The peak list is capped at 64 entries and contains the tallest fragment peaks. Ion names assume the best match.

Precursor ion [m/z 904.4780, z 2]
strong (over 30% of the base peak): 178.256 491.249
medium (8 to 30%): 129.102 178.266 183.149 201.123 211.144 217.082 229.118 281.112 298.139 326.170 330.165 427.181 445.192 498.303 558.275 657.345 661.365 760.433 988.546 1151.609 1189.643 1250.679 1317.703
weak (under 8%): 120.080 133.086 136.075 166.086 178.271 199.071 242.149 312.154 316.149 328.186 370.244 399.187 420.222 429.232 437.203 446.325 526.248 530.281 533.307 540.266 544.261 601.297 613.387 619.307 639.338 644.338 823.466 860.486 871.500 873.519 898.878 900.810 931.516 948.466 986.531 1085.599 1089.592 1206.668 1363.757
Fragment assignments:
y1	166.09
y2	281.11
y4	491.25
y5	619.31
y7	860.49
y8	931.52
y9	988.55
y10	1151.61
y11	1250.68
y12	1363.76
b2	229.12
b3	316.15
b4	445.19
b5	558.28
b6	657.35
b9	948.47
b11	1189.64
b12	1317.70
y5-H2O	601.30
b3-H2O	298.14
b4-H2O	427.18
b5-H2O	540.27
b6-H2O	639.34
a2	201.12
a5	530.28
int. PL-CO	183.15
int. SE-H2O	199.07
int. PL	211.14
int. SE	217.08
int. LQ	242.15
int. ISE-H2O	312.15
int. PLD	326.17
int. ISE	330.17
int. KLQ	370.24
int. YGAK	420.22
int. SELV	429.23
imm. F	120.08
imm. Y	136.08
Peptide: DISELVYGAKLQPLDF
Conf.: 99%
Alternatives: none
Molecular formula: C84H130N18O26
Calculated mass: 1806.9404 Da
Mass error: +0.6 ppm
Matched intensity: 63%
Bonds covered: 12 of 15
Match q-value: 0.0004
Residues the ladder does not order: D1-I2, K10-L11, P13-L14

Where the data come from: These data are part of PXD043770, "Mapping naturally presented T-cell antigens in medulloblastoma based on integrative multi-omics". Biological source: Homo sapiens. Sample conditions: material: brain tumor tissue; clinical group: medulloblastoma; extract: HLA class II immunoprecipitation (Tü39 and L243). Undigested sample; no protease applied. The instrument in this experiment was Orbitrap Fusion Lumos; ions were fragmented by HCD.